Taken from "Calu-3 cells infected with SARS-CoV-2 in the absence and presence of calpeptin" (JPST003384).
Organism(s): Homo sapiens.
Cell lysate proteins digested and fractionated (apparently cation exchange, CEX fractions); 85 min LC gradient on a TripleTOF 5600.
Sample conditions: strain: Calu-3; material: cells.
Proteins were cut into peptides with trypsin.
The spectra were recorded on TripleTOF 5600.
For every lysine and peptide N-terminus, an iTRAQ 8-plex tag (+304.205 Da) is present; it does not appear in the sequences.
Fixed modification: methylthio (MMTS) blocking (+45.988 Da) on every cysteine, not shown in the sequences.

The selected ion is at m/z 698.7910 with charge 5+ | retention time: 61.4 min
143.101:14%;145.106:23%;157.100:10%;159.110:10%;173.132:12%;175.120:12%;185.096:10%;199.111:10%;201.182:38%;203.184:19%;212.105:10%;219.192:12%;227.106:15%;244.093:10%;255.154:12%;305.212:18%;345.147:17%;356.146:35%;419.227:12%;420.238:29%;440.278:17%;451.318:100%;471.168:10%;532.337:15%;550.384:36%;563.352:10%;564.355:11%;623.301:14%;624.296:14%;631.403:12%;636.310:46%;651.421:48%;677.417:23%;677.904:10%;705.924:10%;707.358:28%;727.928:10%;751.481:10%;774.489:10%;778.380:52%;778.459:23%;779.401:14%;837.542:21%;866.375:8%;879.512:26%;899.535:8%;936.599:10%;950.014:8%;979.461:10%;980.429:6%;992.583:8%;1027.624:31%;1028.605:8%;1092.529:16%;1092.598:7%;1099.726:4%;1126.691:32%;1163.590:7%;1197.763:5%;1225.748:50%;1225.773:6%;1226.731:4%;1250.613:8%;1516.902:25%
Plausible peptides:
1. RPLIDQVVQTALSETQDPEEVSVTVK: 0.90
Modifications: only the fixed ones
Theoretical neutral mass: 3488.9188 Da
Precursor mass error: -0.0 ppm
Cleavages seen: 9 of 25
Species: Homo sapiens
Measured neutral mass: 3488.919 Da
Order taken from the database: R1-Q6, A11-E20, S22-T24
Fragment annotation:
451.318	y1
550.384	y2
837.542	y5
936.599	y6
1027.624	b6
1126.691	b7
1225.748	b8
677.417	b9++
727.928	b10++
1197.763	a8
356.146	int. PEE
305.212	whole tag